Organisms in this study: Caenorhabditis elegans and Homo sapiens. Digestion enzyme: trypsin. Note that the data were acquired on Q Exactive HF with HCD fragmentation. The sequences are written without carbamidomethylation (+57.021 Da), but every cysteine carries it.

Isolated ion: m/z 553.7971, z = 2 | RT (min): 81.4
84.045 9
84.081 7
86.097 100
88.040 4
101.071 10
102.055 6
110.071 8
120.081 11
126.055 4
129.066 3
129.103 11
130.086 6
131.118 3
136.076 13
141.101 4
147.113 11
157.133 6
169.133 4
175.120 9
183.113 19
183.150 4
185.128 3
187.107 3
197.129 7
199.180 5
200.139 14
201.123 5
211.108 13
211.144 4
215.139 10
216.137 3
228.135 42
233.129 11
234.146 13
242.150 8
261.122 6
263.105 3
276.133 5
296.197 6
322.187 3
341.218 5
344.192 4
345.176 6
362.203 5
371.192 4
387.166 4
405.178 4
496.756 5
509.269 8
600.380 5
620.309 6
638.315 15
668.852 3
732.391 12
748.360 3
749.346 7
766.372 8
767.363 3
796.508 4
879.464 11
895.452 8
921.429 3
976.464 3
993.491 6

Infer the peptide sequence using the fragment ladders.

The precursor at m/z 553.7971, charge 2+, has a neutral mass of 1105.580 Da.

The y series is read from the C-terminus and starts from water plus a proton (19.018):
y1 147.113: +128.095 = K
y2 234.146: +87.033 = S
y3 362.203: +128.057 = Q
y4 509.269: +147.066 = F
y5 638.315: +129.046 = E
y6 766.372: +128.057 = Q
y7 879.464: +113.092 = L/I
y8 993.491: +114.027 = N
Final y -> MH+: 113.10 = L/I

Take a proton (1.007) as the start and read the b series from the N-terminus:
b2 228.135: +227.128 = tentatively A + R, or L/I + N, or Q + V, order unknown
b3 341.218: +113.083 = L/I

We match the spectrum to LNLQEFQSK, calculated mass 1105.577 Da. The ladders do not distinguish L from I.

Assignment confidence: confident, 99%
Fragment assignments:
y1 147.11
y2 234.15
y3 362.20
y4 509.27
y5 638.32
y6 766.37
y7 879.46
y8 993.49
b2 228.14
b3 341.22
y1-H2O 129.10
y1-NH3 130.09
y2-H2O 216.14
y3-H2O 344.19
y3-NH3 345.18
y5-H2O 620.31
y6-H2O 748.36
y6-NH3 749.35
y8-NH3 976.46
b2-NH3 211.11
a2 200.14
int(LQ) 242.15
int(FQ) 276.13
int(LQE) 371.19
int(QEF-H2O) 387.17
int(QEF) 405.18
Imm-E-H2O 84.05
Imm-K-NH3 84.08
Imm-L/I 86.10
Imm-Q 101.07
Imm-E 102.06
Imm-F 120.08